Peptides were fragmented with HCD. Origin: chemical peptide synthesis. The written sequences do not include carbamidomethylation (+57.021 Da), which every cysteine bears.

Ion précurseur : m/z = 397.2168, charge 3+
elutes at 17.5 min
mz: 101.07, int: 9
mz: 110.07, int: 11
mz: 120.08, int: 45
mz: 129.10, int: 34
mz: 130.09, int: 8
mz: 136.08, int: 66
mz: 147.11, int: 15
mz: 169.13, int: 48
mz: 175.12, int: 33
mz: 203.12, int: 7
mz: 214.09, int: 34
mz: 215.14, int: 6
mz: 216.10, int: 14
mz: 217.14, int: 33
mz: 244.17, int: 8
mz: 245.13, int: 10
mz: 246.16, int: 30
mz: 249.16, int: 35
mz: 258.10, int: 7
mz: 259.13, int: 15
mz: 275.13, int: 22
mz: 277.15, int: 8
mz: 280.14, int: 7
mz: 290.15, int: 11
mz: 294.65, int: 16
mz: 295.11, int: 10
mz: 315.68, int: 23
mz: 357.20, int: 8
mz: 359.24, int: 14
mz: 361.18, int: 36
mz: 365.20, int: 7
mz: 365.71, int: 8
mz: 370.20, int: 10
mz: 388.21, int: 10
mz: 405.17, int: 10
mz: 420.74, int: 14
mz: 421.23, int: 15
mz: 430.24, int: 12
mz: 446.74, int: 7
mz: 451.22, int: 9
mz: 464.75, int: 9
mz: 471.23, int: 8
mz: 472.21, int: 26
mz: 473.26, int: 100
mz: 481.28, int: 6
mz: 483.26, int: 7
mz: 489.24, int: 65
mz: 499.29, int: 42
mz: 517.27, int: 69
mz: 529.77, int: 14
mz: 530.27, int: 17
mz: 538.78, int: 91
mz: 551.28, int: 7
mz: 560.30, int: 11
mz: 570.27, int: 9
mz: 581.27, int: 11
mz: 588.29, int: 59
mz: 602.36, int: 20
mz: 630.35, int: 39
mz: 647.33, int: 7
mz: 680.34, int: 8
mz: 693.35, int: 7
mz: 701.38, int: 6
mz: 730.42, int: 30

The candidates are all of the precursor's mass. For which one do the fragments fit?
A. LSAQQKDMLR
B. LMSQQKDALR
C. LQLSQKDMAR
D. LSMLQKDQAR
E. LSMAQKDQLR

It is B, LMSQQKDALR.

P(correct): 98%
Fragment ions:
175.12  y1
359.24  y3
602.36  y5
730.42  y6
365.71  y6 2+
473.26  y8 2+
538.78  y9 2+
245.13  b2
588.29  b5
357.20  y6-NH3 2+
420.74  y7-H2O 2+
421.23  y7-NH3 2+
464.75  y8-NH3 2+
529.77  y9-H2O 2+
530.27  y9-NH3 2+
570.27  b5-H2O
217.14  a2
101.07  imm. Q